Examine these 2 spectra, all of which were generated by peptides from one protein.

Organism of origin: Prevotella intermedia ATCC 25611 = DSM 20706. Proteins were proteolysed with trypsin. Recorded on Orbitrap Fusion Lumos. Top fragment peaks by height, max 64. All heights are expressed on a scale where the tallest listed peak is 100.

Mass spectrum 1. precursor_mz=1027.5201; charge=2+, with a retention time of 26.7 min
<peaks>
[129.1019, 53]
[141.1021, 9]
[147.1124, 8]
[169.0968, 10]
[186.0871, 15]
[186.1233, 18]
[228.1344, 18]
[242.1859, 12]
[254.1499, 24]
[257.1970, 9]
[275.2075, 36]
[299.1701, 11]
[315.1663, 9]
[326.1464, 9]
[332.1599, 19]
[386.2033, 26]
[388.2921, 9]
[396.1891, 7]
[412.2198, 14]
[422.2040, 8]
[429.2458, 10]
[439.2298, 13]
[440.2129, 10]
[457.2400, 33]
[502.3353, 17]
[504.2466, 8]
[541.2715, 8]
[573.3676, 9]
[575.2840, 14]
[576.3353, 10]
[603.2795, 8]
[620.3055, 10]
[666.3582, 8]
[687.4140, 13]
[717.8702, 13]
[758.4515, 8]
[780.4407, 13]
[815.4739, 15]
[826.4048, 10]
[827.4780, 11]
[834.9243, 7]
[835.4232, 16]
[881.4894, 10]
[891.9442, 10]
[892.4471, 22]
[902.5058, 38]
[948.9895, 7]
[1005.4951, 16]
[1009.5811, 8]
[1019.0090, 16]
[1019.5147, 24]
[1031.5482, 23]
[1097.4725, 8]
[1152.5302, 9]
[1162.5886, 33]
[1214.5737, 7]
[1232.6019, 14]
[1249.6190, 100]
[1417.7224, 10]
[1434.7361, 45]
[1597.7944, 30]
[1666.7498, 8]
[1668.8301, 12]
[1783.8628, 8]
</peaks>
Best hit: ASLNAYK(cam)SMESGANANLKK - very likely
Explained peaks:
147.11	y1
275.21	y2
388.29	y3
502.34	y4
573.37	y5
687.41	y6
758.45	y7
815.47	y8
902.51	y9
1031.55	y10
1162.59	y11
1249.62	y12
1434.74	y13
717.87	y13^2
1597.79	y14
1668.83	y15
834.92	y15^2
891.94	y16^2
386.20	b4
457.24	b5
620.31	b6
892.45	b8
1152.53	b10
1666.75	b16
129.10	y1-18
257.20	y2-18
1232.60	y12-17
826.40	y15-17^2
254.15	b3-18
439.23	b5-18
440.21	b5-17
603.28	b6-17
429.25	a5
1019.01	p-17^2
186.09	int(NA)
228.13	int(LN)
242.19	int(LK)
299.17	int(LNA)
315.17	int(SLN)
1019.51	p-17^2 iso1

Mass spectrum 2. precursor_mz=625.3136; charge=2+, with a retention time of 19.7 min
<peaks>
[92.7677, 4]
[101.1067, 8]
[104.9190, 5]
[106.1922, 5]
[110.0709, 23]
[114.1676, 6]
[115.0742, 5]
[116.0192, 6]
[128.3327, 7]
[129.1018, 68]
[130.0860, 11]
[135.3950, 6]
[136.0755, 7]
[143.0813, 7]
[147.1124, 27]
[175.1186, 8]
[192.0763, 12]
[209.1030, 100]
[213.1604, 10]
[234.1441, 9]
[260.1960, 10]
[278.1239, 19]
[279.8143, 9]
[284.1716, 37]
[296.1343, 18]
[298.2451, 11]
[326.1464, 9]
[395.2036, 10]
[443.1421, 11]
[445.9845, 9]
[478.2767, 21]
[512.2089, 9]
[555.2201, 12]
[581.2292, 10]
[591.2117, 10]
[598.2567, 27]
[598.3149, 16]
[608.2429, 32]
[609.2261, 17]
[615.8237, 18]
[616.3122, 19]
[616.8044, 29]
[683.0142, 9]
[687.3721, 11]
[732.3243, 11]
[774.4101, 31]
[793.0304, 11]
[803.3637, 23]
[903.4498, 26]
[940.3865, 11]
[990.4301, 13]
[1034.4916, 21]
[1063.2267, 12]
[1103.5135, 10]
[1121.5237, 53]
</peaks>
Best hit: KSMESGANANLK - near certain
Explained peaks:
147.11	y1
260.20	y2
687.37	y7
774.41	y8
903.45	y9
1034.49	y10
1121.52	y11
990.43	b10
1103.51	b11
129.10	y1-18
130.09	y1-17
101.11	a1
616.31	p-18^2
616.80	p-17^2

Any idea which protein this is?
MotA/TolQ/ExbB proton channel family protein (CLI71_07610, A0A0H5B5E1).

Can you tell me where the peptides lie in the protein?
ASLNAYKSMESGANANLKK (137-155), KSMESGANANLK (143-154).

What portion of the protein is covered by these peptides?
7% of the sequence (19 out of 279 residues).